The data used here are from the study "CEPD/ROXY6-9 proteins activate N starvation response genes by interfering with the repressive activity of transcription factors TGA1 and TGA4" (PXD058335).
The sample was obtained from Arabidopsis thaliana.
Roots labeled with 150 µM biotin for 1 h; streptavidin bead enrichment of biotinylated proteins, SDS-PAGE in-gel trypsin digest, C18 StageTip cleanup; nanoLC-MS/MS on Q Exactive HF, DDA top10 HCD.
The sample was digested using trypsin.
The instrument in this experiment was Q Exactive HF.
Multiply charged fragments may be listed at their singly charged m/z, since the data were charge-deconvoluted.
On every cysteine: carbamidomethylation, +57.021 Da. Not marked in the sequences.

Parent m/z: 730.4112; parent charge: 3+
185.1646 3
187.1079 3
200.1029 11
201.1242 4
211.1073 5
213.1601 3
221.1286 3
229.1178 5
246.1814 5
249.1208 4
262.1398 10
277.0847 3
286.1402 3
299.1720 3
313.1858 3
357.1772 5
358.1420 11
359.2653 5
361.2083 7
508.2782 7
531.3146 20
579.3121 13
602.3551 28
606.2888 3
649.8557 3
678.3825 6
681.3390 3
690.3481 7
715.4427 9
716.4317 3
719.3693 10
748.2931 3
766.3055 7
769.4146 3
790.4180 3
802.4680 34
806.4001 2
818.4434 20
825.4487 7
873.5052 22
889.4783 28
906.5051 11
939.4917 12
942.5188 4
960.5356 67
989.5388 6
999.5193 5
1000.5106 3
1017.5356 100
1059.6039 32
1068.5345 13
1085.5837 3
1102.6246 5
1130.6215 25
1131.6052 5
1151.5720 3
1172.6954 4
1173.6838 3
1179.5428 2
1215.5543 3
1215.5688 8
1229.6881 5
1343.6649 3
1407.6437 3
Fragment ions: y2 +VK at 246.1814, y3 +I at 359.2653, y5 +GD at 531.3146, y6 +A at 602.3551, y8 +SI at 802.4680, y9 +A at 873.5052, y10 +S at 960.5356, y11 +V at 1059.6039, y12 +I at 1172.6954, b2 +FT at 249.1208, b5 +NKD at 606.2888, b6 +I at 719.3693, b7 +V at 818.4434, b8 +A at 889.4783, b9 +Q at 1017.5356, b10 +I at 1130.6215, b11 +V at 1229.6881, y10-H2O at 942.5188, b9-H2O at 999.5193, b9-NH3 at 1000.5106, b12-H2O²⁺ at 649.8557, a2 at 221.1286, a9 at 989.5388, a10 at 1102.6246, int(IV-CO) at 185.1646, int(VS) at 187.1079, int(AQ) at 200.1029, int(SI) at 201.1242, int(IV) at 213.1601, int(DI) at 229.1178, int(GDI) at 286.1402, int(VAQ) at 299.1720, int(AQI) at 313.1858, int(IAGD) at 357.1772
Potential peptides:
1. FTNKDIVAQIVSASIAGDIVK	confident
Modifications: none
Elemental formula: C98H165N25O31
Mass error: +0.7 ppm
Explained intensity: 73%
Bonds covered: 14 of 20
Measured neutral mass: 2188.212 Da